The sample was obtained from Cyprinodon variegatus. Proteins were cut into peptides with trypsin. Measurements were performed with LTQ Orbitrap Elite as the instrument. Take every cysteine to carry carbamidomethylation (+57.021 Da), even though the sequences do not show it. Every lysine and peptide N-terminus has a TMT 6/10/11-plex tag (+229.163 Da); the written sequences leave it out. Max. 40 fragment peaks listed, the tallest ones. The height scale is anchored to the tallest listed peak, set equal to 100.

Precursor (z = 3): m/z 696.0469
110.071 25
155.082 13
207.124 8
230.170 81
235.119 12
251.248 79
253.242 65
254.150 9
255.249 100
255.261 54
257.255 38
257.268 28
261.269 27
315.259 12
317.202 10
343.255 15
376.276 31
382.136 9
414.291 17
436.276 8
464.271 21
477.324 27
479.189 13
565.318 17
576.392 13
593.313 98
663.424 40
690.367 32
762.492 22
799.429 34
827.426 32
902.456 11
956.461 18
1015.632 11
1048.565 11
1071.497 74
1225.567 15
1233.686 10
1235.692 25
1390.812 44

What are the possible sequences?
- SFEPHEDPGVVSVTK, 0.99

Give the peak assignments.
H immonium at 110.071, PG internal at 155.082, PH-CO internal at 207.124, cleaved tag at 230.170, PH internal at 235.119, PGV internal at 254.150, b1+ at 317.202, y1+ at 376.276, HED internal at 382.136, a2+ at 436.276, b2+ at 464.271, y2+ at 477.324, PHED internal at 479.189, a3+ at 565.318, y3+ at 576.392, b3+ at 593.313, y4+ at 663.424, b4+ at 690.367, y5+ at 762.492, a5+ at 799.429, b5+ at 827.426, b6+ at 956.461, y8+ at 1015.632, b7+ at 1071.497, b9+ at 1225.567

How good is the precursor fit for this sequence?
The deviation from the calculated m/z of 696.0455 is +1.9 ppm.

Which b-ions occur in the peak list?
b1, b2, b3, b4, b5, b6, b7 and b9.